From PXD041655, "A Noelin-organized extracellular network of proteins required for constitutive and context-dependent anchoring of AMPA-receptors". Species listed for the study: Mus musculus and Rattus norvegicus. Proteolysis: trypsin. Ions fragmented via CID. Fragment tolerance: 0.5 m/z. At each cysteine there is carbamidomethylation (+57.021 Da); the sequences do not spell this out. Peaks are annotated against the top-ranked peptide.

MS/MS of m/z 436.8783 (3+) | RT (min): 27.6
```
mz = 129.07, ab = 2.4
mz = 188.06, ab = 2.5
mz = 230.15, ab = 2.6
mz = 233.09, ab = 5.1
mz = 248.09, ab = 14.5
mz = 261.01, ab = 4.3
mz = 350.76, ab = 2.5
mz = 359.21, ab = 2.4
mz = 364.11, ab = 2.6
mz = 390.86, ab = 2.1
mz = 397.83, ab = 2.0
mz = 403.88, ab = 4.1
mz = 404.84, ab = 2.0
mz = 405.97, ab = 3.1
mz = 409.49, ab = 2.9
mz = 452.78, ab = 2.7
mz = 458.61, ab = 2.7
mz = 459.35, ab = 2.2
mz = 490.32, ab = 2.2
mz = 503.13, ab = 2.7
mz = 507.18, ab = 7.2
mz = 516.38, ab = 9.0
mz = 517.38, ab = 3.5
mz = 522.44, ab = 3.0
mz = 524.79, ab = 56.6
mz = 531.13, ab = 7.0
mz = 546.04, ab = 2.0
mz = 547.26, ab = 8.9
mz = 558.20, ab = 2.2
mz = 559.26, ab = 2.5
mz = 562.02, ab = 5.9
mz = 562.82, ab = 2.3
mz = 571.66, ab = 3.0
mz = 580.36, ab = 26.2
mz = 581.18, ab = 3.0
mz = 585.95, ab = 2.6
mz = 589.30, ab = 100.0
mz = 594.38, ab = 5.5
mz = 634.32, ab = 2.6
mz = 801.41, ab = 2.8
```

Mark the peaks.
248.09 is y2 +TK, 490.32 is y4 +LE, 547.26 is y5 +G, 403.88 is y7(2+) +MK, 524.79 is y9(2+) +NQ, 589.30 is y10(2+) +E, 261.01 is b2 +ME, 503.13 is b4 +NQ, 634.32 is b5 +M, 129.07 is y1-18, 230.15 is y2-18, 359.21 is y3-18, 516.38 is y9-17(2+), 580.36 is y10-18(2+), 233.09 is a2

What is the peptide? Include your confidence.
MENQMKGLETK [0.99]

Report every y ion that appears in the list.
y2, y4, y5, y7, y9 and y10.

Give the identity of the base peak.
At m/z 589.30 the ion is y10(2+), which denotes the last 10 residues (ENQMKGLETK), charge 2+.